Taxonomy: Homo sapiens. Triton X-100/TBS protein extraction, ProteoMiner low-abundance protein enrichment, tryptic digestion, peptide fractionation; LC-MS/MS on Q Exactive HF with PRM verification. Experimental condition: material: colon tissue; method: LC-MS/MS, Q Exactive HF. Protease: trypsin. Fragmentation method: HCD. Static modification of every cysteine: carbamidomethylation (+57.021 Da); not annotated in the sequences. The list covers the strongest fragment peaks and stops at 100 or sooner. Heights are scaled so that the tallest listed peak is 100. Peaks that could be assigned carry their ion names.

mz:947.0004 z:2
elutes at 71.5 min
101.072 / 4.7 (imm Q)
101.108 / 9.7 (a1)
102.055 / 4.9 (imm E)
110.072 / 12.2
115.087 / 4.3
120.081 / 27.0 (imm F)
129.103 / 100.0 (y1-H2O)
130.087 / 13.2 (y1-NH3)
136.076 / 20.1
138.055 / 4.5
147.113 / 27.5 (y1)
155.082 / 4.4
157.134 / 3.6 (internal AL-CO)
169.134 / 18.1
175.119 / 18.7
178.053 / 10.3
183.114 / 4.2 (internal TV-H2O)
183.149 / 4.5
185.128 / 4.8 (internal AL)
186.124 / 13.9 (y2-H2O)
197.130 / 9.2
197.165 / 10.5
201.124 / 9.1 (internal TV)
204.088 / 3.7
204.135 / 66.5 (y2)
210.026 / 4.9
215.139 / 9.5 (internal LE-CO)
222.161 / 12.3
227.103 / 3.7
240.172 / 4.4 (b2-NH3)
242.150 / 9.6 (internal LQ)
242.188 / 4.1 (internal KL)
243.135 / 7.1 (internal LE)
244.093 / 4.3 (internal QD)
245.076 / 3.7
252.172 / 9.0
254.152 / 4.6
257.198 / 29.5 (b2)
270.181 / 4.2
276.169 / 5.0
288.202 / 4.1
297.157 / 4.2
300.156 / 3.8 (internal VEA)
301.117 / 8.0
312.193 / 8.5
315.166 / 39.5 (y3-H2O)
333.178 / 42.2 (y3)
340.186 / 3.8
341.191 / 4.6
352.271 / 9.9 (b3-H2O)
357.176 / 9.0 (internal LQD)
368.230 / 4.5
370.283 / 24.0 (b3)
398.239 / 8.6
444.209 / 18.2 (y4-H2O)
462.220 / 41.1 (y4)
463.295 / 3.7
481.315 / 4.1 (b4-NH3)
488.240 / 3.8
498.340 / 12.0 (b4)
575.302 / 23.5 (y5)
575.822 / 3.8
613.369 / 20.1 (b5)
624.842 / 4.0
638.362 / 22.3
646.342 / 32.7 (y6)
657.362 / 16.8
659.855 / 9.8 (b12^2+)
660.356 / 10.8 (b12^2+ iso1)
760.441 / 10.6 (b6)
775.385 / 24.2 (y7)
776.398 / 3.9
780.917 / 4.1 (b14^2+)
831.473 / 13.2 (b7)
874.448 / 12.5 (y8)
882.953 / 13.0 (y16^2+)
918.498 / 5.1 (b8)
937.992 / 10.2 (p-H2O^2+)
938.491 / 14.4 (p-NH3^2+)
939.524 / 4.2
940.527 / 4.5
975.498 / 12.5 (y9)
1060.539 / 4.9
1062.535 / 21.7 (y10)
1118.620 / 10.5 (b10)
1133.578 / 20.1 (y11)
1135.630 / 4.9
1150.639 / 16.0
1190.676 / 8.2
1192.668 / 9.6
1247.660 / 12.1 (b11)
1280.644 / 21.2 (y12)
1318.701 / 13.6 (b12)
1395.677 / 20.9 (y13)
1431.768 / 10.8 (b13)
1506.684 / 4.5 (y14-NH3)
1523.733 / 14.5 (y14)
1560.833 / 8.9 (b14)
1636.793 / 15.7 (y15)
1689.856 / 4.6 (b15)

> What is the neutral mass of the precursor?
1891.986 Da, which is the difference m/z − 1.00728 multiplied by 2.

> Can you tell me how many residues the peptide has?
17 residues in total.

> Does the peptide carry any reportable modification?
Negative.

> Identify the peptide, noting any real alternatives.
#1 KKLQDFASTVEALEEGK: 99%

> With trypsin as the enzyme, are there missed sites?
2, located after K1 and K2.